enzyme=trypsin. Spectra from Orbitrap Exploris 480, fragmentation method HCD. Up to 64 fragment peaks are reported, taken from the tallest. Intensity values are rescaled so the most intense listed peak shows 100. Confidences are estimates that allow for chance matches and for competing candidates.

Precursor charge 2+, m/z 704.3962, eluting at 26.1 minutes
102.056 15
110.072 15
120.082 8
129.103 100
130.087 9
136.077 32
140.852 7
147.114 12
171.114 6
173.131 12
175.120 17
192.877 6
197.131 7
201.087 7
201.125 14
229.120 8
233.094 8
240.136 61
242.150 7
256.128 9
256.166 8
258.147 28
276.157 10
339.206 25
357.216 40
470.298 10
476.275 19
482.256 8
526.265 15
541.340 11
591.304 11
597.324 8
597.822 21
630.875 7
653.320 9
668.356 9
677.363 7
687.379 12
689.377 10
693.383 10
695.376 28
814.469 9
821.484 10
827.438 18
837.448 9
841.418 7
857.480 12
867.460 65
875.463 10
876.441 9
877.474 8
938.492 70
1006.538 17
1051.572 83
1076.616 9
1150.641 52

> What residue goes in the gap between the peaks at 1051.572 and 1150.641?
The peaks are 99.069 apart, matching valine (V) with residue mass 99.068.

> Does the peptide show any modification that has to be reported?
The answer is no.

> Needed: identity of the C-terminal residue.
Lysine (K).

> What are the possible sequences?
EKVLAYLDTVEK (secure)

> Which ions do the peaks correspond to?
  102.056 a1
  129.103 y1-H2O
  130.087 y1-NH3
  136.077 imm. Y
  147.114 y1
  173.131 internal TV-CO
  201.125 internal TV
  229.120 internal LD
  240.136 b2-H2O
  258.147 b2
  276.157 y2
  339.206 b3-H2O
  357.216 b3
  470.298 b4
  476.275 y4
  541.340 b5
  591.304 y5
  630.875 y11-H2O++
  687.379 b6-NH3
  867.460 y7
  938.492 y8
  1051.572 y9
  1150.641 y10

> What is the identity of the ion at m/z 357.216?
The signal at m/z 357.216 corresponds to b3, namely the first 3 residues (EKV), charge 1+.

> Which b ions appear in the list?
b2, b3, b4 and b5.